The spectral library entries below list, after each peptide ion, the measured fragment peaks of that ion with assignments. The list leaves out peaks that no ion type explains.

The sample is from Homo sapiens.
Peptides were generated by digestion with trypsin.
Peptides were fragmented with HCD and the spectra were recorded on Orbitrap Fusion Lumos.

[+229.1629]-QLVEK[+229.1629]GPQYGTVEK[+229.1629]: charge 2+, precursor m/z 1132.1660
230.170 100 intact tag
358.229 46 b1
376.276 78 y1
471.312 81 b2
505.319 72 y2
570.383 38 b3
699.427 52 b4
782.953 61 y10 2+
925.525 29 y6
944.525 32 b13 2+
953.552 47 y13 2+
1056.678 65 b5
1113.696 29 b6
1123.168 51 prec-H2O 2+
1150.639 60 y8
1207.653 87 y9
How sure: near certain

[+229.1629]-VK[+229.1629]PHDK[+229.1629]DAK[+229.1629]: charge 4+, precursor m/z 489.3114
110.071 3 immonium H
230.170 100 intact tag
301.244 14 a1
329.238 19 b1
343.752 24 b2 2+
376.275 33 y1
447.313 42 y2
460.303 37 y4 2+
503.311 26 b7 3+
509.303 6 y5-NH3 2+
517.815 16 y5 2+
518.322 33 b5 2+
542.671 10 y8 3+
562.340 13 y3
586.346 11 y6 2+
634.872 40 y7 2+
686.498 7 b2
1268.729 4 y7
How sure: near certain

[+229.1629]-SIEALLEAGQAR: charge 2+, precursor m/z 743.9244
158.092 17 y1-NH3
175.118 63 y1
229.129 18 y2-NH3
230.170 92 intact tag
243.133 16 int. IE
246.155 11 y2
257.125 11 int. AGQ
289.207 24 a1
314.171 10 int. IEA
317.202 75 b1
402.291 23 a2
414.212 12 y4-NH3
430.286 38 b2
431.236 13 y4
485.246 9 y5-NH3
502.273 100 y5
531.335 15 a3
559.329 77 b3
602.373 11 a4
630.366 96 b4
631.315 25 y6
734.919 41 prec-H2O 2+
828.536 7 a6
856.534 68 b6
857.484 30 y8
928.519 73 y9
957.585 7 a7
985.574 85 b7
1039.553 7 y10-H2O
1056.609 27 b8
1057.562 80 y10
1113.641 21 b9
1152.642 7 y11-H2O
1170.644 50 y11
1241.693 13 b10
How sure: near certain

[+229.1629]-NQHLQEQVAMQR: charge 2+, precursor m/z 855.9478
175.118 59 y1
230.170 75 intact tag
316.217 29 a1
344.213 59 b1
444.277 35 a2
472.273 49 b2
490.263 33 b6 2+
505.255 27 y4
554.292 91 b7 2+
581.334 25 a3
603.828 36 b8 2+
609.333 100 b3
722.410 59 b4
732.383 38 y6
847.433 59 prec-NH3 2+
850.468 45 b5
861.418 43 y7
989.480 57 y8
1102.553 63 y9
1107.565 32 b7
1239.630 75 y10
How sure: near certain

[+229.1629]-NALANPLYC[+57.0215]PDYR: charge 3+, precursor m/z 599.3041
136.075 15 immonium Y
157.133 3 int. AL-CO
158.092 2 y1-NH3
175.118 10 y1
183.149 12 int. PL-CO
185.128 5 int. AL
186.087 5 int. AN
211.144 4 int. PL
213.087 3 int. PD
230.170 14 intact tag
321.156 3 y2-NH3
324.103 3 int. YC[+57.0215]
338.182 64 y2
344.214 6 b1
373.118 2 int. C[+57.0215]PD
387.257 5 a2
415.251 29 b2
453.205 2 y3
500.340 4 a3
528.335 38 b3
533.236 9 y4-NH3
550.263 16 y4
693.269 4 y5-NH3
696.390 2 b5-NH3
710.294 20 y5
713.415 100 b5
873.357 62 y6
906.526 2 b7-NH3
923.547 3 b7
986.439 12 y7
1083.490 13 y8
How sure: near certain